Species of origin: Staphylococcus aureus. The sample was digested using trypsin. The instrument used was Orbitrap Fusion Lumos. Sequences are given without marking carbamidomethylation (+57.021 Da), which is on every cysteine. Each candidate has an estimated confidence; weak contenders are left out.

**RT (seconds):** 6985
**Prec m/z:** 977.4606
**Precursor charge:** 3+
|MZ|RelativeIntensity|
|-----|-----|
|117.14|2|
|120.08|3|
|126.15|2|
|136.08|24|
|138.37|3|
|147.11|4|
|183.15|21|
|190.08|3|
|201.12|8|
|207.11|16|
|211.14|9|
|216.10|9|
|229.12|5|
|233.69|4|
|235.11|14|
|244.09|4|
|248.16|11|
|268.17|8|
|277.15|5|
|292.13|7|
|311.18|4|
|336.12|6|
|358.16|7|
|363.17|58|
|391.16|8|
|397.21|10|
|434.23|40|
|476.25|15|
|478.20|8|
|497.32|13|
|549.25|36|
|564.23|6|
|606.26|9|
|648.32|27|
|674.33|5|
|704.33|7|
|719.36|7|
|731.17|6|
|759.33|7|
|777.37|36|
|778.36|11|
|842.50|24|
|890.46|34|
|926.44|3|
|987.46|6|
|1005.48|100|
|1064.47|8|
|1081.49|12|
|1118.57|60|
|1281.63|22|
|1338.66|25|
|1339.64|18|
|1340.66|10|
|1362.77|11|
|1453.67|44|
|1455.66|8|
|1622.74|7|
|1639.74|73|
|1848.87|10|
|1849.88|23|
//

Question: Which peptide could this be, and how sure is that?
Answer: AYQISQFDQPIGEN(+0.98)GYIDIEVDGETK, fairly confident, 95%

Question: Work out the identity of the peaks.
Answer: {"120.08": "F immonium", "136.08": "Y immonium", "147.11": "y1", "183.15": "internal PI-CO", "201.12": "internal IS", "207.11": "a2", "211.14": "internal PI", "216.10": "internal SQ", "229.12": "internal ID", "235.11": "b2", "244.09": "internal DQ", "248.16": "y2", "268.17": "internal PIG", "277.15": "internal YI", "292.13": "internal YQ", "336.12": "internal N(+0.98)GY", "358.16": "internal DIE", "363.17": "b3", "391.16": "internal QFD", "397.21": "internal PIGE", "434.23": "y4", "476.25": "b4", "549.25": "y5", "648.32": "y6", "674.33": "b6-NH3", "777.37": "y7", "890.46": "y8", "987.46": "y9-H2O", "1005.48": "y9", "1064.47": "b9-NH3", "1081.49": "b9", "1118.57": "y10", "1281.63": "y11", "1338.66": "y12", "1339.64": "y24-H2O++", "1453.67": "y13", "1639.74": "y15", "1849.88": "y17"}